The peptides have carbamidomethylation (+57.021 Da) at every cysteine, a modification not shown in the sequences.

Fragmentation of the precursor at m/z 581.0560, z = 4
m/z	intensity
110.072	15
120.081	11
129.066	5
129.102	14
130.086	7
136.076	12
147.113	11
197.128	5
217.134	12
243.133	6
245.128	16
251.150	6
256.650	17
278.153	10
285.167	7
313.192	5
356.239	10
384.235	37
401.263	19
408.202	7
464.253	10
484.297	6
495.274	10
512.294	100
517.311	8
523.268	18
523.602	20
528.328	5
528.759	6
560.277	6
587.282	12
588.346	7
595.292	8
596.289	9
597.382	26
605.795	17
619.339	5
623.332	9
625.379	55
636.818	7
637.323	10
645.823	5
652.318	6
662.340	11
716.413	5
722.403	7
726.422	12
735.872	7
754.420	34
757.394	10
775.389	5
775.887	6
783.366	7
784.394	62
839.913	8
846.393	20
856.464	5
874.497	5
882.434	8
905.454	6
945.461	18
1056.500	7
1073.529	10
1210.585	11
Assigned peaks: 147.11 [y1 +K], 278.15 [y2 +M], 464.25 [y4 +SV], 595.29 [y5 +M], 846.39 [y8 +GGH], 945.46 [y9 +V], 1073.53 [y10 +Q], 1210.59 [y11 +H], 605.80 [y11++], 662.34 [y12++ +L], 735.87 [y13++ +F], 784.39 [y14++ +P], 523.27 [y14+++], 905.45 [y16++ +LE], 285.17 [b3 +RAG], 384.24 [b4 +V], 512.29 [b5 +Q], 256.65 [b5++], 625.38 [b6 +L], 313.19 [b6++], 754.42 [b7 +E], 129.10 [y1-H2O], 130.09 [y1-NH3], 1056.50 [y10-NH3], 775.39 [y14-H2O++], 775.89 [y14-NH3++], 839.91 [y15-H2O++], 495.27 [b5-NH3], 356.24 [a4], 484.30 [a5], 597.38 [a6], 726.42 [a7], 129.07 [int. AG], 217.13 [int. PF-CO], 243.13 [int. LE], 245.13 [int. PF], 251.15 [int. LH], 623.33 [int. PFLHQ], 110.07 [immonium H], 120.08 [immonium F], 523.60 [y14+++ isotope]
Match: RAGVQLEPFLHQVGGHMSVMK
Estimated confidence: 0.99
Could also be: none found
Modifications: none
Formula: C102H165N31O27S2
Calculated mass: 2320.1933 Da
Error: +0.7 ppm
Backbone bonds with an ion: 15 of 20
Order not shown by the fragments: R1-G3, G14-H16, S18-V19

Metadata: The origin of the sample is Homo sapiens. Spectra were acquired by HCD fragmentation.